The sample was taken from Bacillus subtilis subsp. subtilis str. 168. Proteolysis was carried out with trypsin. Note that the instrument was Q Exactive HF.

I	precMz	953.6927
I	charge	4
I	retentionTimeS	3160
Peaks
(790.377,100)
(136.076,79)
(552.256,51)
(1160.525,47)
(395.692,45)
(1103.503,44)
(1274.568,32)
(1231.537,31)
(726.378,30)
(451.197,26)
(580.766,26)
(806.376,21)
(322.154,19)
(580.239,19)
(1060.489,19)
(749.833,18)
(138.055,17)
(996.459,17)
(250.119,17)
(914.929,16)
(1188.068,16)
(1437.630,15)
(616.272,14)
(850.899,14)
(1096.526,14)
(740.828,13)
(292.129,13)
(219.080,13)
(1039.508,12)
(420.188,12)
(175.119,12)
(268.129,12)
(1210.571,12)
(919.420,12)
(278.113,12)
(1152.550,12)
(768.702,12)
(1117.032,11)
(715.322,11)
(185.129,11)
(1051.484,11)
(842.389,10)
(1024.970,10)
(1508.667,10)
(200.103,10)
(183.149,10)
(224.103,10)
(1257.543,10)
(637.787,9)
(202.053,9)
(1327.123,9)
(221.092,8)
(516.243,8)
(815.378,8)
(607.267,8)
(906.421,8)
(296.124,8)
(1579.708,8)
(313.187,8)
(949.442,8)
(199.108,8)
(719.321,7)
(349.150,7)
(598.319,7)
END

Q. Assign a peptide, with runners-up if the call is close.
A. AM[Oxidation]TNLASHSTSNPTSIAQYGAIAAYNGPSEPLEEM[Oxidation]R [99%]

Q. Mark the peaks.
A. 790.377 y6 | 136.076 imm(Y) | 552.256 y9++ | 1160.525 y10 | 395.692 y6++ | 1103.503 y9 | 1274.568 y11 | 1231.537 b12 | 726.378 y6-CH4SO | 451.197 y3 | 580.766 y10++ | 806.376 b16-H2O++ | 322.154 y2 | 580.239 y4 | 1060.489 b21++ | 749.833 b15-H2O++ | 996.459 b19++ | 250.119 internal YN-CO | 914.929 b18++ | 1188.068 b24++ | 1437.630 y12 | 616.272 b12++ | 850.899 b17++ | 1096.526 y10-CH4SO | 292.129 a3 | 219.080 b2 | 1039.508 y9-CH4SO | 420.188 internal AQYG | 175.119 y1 | 1210.571 y11-CH4SO | 919.420 y7 | 278.113 internal YN | 1152.550 b23++ | 1117.032 b22++ | 715.322 b14++ | 185.129 internal LA | 1051.484 b21-H2O++ | 842.389 b8 | 1024.970 b20++ | 1508.667 y13 | 200.103 internal AQ | 1257.543 y11-NH3 | 637.787 y11++ | 221.092 internal YG | 516.243 y4-CH4SO | 815.378 b16++ | 607.267 b12-H2O++ | 906.421 b18-NH3++ | 1579.708 y14 | 313.187 internal IAQ | 949.442 p-NH3++++ | 199.108 internal PT | 719.321 y12++ | 349.150 internal QYG | 598.319 internal PTSIAQ

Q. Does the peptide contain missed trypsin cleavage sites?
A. The peptide contains none.